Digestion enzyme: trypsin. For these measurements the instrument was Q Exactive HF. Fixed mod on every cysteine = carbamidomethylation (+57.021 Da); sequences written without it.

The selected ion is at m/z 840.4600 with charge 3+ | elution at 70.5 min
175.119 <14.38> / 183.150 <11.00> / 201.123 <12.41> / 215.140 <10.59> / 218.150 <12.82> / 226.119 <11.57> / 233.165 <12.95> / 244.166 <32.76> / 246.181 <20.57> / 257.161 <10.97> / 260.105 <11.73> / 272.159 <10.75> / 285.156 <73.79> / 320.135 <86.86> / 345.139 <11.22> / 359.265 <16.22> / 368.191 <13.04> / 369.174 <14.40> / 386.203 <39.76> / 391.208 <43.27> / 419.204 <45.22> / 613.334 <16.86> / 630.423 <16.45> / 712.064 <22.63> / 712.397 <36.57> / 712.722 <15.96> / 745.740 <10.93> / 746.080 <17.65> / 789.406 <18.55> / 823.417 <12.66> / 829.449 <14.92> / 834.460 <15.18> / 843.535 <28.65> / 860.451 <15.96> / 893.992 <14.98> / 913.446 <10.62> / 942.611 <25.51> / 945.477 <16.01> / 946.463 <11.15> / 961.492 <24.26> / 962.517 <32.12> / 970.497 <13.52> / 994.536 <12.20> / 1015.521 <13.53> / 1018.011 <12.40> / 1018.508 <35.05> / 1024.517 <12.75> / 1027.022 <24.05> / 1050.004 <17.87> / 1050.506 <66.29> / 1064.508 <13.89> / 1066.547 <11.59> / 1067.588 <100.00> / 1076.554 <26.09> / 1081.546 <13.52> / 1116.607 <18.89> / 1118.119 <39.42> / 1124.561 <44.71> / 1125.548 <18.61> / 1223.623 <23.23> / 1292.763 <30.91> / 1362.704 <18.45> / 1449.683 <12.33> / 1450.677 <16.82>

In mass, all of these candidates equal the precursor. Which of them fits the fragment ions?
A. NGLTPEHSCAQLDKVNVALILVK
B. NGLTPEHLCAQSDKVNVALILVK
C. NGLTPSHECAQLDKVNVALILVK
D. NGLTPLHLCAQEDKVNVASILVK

D (NGLTPLHLCAQEDKVNVASILVK). Number of matched b and y ions: 7 for A, 7 for B, 7 for C and 15 for D.

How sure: 99%
What each peak is: 246.18 (y2), 257.16 (a3), 272.16 (int GLT), 285.16 (b3), 359.27 (y3), 368.19 (b4-H2O), 369.17 (b4-NH3), 386.20 (b4), 630.42 (y6), 745.74 (y20+++), 746.08 (y20+++ isotope), 789.41 (b14++), 829.45 (b8-NH3), 834.46 (p-H2O+++), 843.54 (y8), 893.99 (y16++), 942.61 (y9), 945.48 (b17++), 962.52 (y17++), 1015.52 (b19-H2O++), 1024.52 (b19++), 1067.59 (y19++), 1118.12 (y20++), 1449.68 (b13), 1450.68 (b13 isotope)